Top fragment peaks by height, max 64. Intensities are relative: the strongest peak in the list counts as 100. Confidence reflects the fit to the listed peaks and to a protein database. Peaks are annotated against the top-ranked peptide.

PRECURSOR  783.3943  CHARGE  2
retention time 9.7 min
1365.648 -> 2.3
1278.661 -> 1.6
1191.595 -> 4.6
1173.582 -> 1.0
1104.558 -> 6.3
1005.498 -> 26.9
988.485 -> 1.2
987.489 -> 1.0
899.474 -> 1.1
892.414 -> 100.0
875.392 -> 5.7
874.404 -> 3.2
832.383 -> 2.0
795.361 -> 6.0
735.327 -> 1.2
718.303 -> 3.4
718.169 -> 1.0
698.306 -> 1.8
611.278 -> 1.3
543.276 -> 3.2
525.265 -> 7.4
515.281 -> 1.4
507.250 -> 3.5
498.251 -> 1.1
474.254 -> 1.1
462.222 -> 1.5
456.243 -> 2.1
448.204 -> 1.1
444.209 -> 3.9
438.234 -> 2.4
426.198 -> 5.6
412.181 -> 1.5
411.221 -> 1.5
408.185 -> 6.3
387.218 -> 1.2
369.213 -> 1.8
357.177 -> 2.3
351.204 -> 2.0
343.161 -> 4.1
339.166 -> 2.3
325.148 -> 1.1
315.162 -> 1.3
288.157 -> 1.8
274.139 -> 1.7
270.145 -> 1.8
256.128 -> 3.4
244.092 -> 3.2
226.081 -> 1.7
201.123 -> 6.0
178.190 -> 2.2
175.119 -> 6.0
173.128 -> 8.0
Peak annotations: 173.128 -> a2 | 175.119 -> y1 | 201.123 -> b2 | 256.128 -> internal SSV-H2O | 270.145 -> b3-H2O | 274.139 -> internal SSV | 288.157 -> b3 | 357.177 -> b4-H2O | 444.209 -> b5-H2O | 462.222 -> b5 | 543.276 -> b6-H2O | 611.278 -> y5 | 698.306 -> y6 | 795.361 -> y7 | 874.404 -> y8-H2O | 875.392 -> y8-NH3 | 892.414 -> y8 | 987.489 -> y9-H2O | 988.485 -> y9-H2O 13C | 1005.498 -> y9 | 1104.558 -> y10 | 1173.582 -> y11-H2O | 1191.595 -> y11 | 1365.648 -> y13
Candidate peptides:
* SLSSSVLPPSYASDR, probability 0.99
PTMs: none
Chemical formula: C67H108N18O25
Intensity explained: 75%
Cleavages seen: 10 of 14
Precursor neutral mass: 1564.774 Da
Residues whose order the peaks leave open: S1-L2, Y11-D14

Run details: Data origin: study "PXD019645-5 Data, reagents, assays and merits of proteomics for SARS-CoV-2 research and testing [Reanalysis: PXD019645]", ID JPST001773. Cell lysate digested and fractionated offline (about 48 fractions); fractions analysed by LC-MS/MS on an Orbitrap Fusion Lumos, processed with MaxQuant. Digestion enzyme: trypsin. Acquired on Orbitrap Fusion Lumos.